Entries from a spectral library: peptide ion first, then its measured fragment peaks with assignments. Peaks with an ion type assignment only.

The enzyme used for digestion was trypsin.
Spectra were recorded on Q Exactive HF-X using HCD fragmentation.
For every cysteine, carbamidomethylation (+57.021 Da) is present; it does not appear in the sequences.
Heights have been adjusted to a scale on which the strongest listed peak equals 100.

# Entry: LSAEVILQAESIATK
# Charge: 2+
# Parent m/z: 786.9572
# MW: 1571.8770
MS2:
- 129.104 = 10 (y1-H2O)
- 147.115 = 18 (y1)
- 159.079 = 8 (internal SA)
- 173.131 = 20 (a2)
- 183.116 = 22 (b2-H2O)
- 199.183 = 9 (internal IL-CO)
- 201.091 = 20 (internal AE)
- 201.126 = 26 (b2)
- 213.162 = 7 (internal VI)
- 227.178 = 9 (internal IL)
- 229.122 = 10 (internal EV)
- 248.164 = 19 (y2)
- 254.154 = 34 (b3-H2O)
- 272.162 = 11 (b3)
- 288.123 = 28 (internal SAE)
- 300.160 = 22 (internal AEV)
- 319.203 = 26 (y3)
- 373.212 = 15 (a4)
- 383.196 = 9 (b4-H2O)
- 387.193 = 46 (internal SAEV)
- 401.209 = 53 (b4)
- 413.243 = 8 (internal AEVI)
- 432.287 = 8 (y4)
- 482.269 = 23 (b5-H2O)
- 500.280 = 65 (b5)
- 519.321 = 22 (y5)
- 595.357 = 15 (b6-H2O)
- 613.367 = 31 (b6)
- 648.363 = 19 (y6)
- 719.403 = 50 (y7)
- 829.453 = 8 (y8-H2O)
- 830.440 = 19 (y8-NH3)
- 847.465 = 60 (y8)
- 960.550 = 100 (y9)
- 1073.636 = 88 (y10)
- 1172.708 = 33 (y11)
- 1301.752 = 12 (y12)
- 1372.777 = 8 (y13)
How sure: almost certain

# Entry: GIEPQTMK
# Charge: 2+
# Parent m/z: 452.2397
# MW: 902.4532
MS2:
- 101.073 = 6 (imm(Q))
- 102.057 = 6 (imm(E))
- 129.104 = 11 (y1-H2O)
- 130.089 = 6 (y1-NH3)
- 143.120 = 100 (a2)
- 147.115 = 14 (y1)
- 171.115 = 35 (b2)
- 226.122 = 6 (internal PQ)
- 278.158 = 5 (y2)
- 327.171 = 5 (internal PQT)
- 379.207 = 13 (y3)
- 490.241 = 4 (y4-NH3)
- 507.270 = 3 (y4)
- 587.293 = 4 (y5-NH3)
- 604.321 = 42 (y5)
- 715.356 = 19 (y6-H2O)
- 733.365 = 19 (y6)
How sure: almost certain